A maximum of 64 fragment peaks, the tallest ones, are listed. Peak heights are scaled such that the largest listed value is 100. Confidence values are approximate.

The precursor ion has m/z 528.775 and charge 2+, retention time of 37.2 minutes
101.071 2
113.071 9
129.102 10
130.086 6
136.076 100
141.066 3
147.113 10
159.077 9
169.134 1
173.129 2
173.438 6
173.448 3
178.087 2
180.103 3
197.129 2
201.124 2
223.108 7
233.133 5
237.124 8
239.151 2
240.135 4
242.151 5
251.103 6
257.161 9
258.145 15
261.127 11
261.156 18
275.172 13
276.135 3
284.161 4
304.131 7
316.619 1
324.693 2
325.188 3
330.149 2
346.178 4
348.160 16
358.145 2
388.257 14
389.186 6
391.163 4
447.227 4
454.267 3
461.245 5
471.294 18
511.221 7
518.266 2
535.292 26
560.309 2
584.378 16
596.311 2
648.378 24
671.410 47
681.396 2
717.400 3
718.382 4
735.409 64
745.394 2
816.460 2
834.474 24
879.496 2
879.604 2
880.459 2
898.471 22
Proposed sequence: GTYSIM(ox)IQK (0.99)
Modifications: oxidation on M6
Molecular formula: C46H77N11O15S
Monoisotopic mass: 1055.5321 Da
Backbone bonds with an ion: 7 of 8
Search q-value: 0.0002
Source protein: Transient receptor potential cation channel subfamily V member 4 (TRPV4, Q9HBA0)
Position in protein: 600-608
Organism: Homo sapiens
Precursor neutral mass: 1055.535 Da
Peak labels: 147.113 is y1+; 275.172 is y2+; 388.257 is y3+; 535.292 is y4+; 648.378 is y5+; 324.693 is y5++; 735.409 is y6+; 898.471 is y7+; 159.077 is b2+; 129.102 is y1-H2O+; 130.086 is y1-NH3+; 257.161 is y2-H2O+; 258.145 is y2-NH3+; 471.294 is y4-CH4SO+; 518.266 is y4-NH3+; 584.378 is y5-CH4SO+; 671.410 is y6-CH4SO+; 717.400 is y6-H2O+; 718.382 is y6-NH3+; 834.474 is y7-CH4SO+; 880.459 is y7-H2O+; 141.066 is b2-H2O+; 304.131 is b3-H2O+; 391.163 is b4-H2O+; 173.129 is SI-CO internal; 201.124 is SI internal; 223.108 is YS-CO internal; 233.133 is IM(ox)-CO internal; 242.151 is IQ internal; 251.103 is YS internal; 261.127 is IM(ox) internal; 330.149 is SIM(ox)-H2O internal; 348.160 is SIM(ox) internal; 389.186 is M(ox)IQ internal; 461.245 is SIM(ox)I internal; 511.221 is YSIM(ox) internal; 101.071 is Q immonium; 136.076 is Y immonium

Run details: The sample is from Homo sapiens. The analysis was done without digesting the sample with a protease. Which instrument? Orbitrap Fusion.